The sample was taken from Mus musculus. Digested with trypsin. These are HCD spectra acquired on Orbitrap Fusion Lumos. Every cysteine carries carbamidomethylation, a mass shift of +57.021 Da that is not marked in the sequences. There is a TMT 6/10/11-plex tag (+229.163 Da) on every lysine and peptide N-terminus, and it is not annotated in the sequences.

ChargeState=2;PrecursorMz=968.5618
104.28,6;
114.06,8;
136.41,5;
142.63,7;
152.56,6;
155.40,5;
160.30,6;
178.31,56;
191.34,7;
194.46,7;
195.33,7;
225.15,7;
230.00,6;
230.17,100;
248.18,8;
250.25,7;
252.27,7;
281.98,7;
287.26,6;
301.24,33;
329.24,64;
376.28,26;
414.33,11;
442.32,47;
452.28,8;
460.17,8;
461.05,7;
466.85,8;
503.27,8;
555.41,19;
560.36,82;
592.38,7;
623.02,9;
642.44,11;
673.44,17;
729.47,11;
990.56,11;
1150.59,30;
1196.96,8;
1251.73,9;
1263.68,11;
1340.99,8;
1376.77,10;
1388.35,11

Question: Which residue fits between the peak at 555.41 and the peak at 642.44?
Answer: The residue mass of serine (S) is 87.03, which matches the gap of 87.03.

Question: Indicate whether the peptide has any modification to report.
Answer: No, there is none to report.

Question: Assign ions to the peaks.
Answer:
intact tag: 230.17
a1: 301.24
b1: 329.24
y1: 376.28
a2: 414.33
b2: 442.32
b3: 555.41
y3: 560.36
b4: 642.44
y4: 673.44
b5: 729.47
b8: 990.56
b9: 1150.59
b10: 1263.68
b11: 1376.77

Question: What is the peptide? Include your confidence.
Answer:
1. VILSSSSSCLLPSK (confidence 99%)

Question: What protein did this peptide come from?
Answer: Lambda-crystallin homolog (Cryl1, Q99KP3), residues 117 to 130.

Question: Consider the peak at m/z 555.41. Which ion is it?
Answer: m/z 555.41 = b3; the first 3 residues (VIL), charge 1+.